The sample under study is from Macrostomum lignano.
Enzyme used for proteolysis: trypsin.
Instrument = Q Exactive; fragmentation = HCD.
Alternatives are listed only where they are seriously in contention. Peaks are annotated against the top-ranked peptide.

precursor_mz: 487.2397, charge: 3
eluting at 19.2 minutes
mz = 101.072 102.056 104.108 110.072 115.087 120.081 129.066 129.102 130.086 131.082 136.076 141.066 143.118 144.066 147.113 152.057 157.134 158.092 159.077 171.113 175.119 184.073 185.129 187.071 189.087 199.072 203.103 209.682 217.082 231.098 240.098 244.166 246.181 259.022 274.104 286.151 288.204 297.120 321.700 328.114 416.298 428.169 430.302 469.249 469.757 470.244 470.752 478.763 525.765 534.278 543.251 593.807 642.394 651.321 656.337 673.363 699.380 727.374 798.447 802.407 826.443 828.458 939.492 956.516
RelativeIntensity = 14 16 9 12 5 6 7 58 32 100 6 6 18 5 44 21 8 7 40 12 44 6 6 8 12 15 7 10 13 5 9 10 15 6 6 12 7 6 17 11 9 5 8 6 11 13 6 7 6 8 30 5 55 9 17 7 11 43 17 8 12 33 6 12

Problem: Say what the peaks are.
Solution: 175.119 (y1 +R), 288.204 (y2 +I), 416.298 (y3 +K), 642.394 (y5 +PE), 321.700 (y5++), 828.458 (y7 +GE), 956.516 (y8 +Q), 478.763 (y8++), 593.807 (y10++ +TE), 651.321 (y11++ +D), 159.077 (b2 +SA), 274.104 (b3 +D), 158.092 (y1-NH3), 939.492 (y8-NH3), 469.757 (y8-H2O++), 470.244 (y8-NH3++), 534.278 (y9-H2O++), 141.066 (b2-H2O), 131.082 (a2), 101.072 (immonium Q), 102.056 (immonium E)

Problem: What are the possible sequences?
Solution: SADTEQGEPEKIR [0.99]